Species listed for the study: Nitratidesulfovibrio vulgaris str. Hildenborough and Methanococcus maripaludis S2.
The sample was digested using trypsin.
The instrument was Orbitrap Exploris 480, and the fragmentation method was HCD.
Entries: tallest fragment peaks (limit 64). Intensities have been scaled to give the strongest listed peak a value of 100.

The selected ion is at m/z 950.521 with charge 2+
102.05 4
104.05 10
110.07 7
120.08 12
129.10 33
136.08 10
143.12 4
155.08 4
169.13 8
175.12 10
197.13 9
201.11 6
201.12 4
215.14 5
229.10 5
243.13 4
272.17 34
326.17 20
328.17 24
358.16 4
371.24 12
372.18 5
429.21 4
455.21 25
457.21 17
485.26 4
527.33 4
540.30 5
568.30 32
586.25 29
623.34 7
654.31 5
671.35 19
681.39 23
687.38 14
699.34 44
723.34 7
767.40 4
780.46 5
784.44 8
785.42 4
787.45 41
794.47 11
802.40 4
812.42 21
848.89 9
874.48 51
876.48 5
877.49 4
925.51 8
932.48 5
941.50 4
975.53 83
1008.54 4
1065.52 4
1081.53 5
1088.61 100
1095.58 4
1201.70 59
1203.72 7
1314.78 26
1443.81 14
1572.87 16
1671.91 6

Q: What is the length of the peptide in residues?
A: 17 residues long.

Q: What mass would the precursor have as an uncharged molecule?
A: 1899.027 Da, which is the difference m/z − 1.00728 multiplied by 2.

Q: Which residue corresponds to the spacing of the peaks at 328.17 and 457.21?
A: Between the peaks lies a gap of 129.04, matching glutamate (E), for which the residue mass is 129.04.

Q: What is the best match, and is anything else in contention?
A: MPVEELILTSPYGVVPR (99%)

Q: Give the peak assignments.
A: 102.05 immonium E, 104.05 immonium M, 136.08 immonium Y, 169.13 int PV-CO, 175.12 y1, 197.13 int PV, 201.11 a2, 215.14 int LT, 229.10 b2, 243.13 int EL, 272.17 y2, 326.17 int PVE, 328.17 b3, 358.16 int VEE, 371.24 y3, 372.18 int EEL, 429.21 a4, 455.21 int PVEE, 457.21 b4, 485.26 int EELI, 527.33 y5, 568.30 int PVEEL, 586.25 b5, 671.35 a6, 681.39 int PVEELI, 699.34 b6, 787.45 y7, 812.42 b7, 874.48 y8, 876.48 y16-NH3²⁺, 925.51 b8, 975.53 y9, 1008.54 b9-H2O, 1088.61 y10, 1095.58 b10-H2O, 1201.70 y11, 1314.78 y12, 1443.81 y13, 1572.87 y14

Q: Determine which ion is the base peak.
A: m/z 1088.61 is assigned as y10, that is, the last 10 residues (LTSPYGVVPR), charge 1+.

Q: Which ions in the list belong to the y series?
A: y1, y2, y3, y5, y7, y8, y9, y10, y11, y12, y13 and y14.

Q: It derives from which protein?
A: ATP/GTP-binding site motif A (P-loop):PUA domain:Queuine/other tRNA-ribosyltransferase:Uncharacterized domain 2 (MMP1595, Q6LWV9, Methanococcus maripaludis), residues 292 to 308.

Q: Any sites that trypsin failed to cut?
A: No missed cleavages.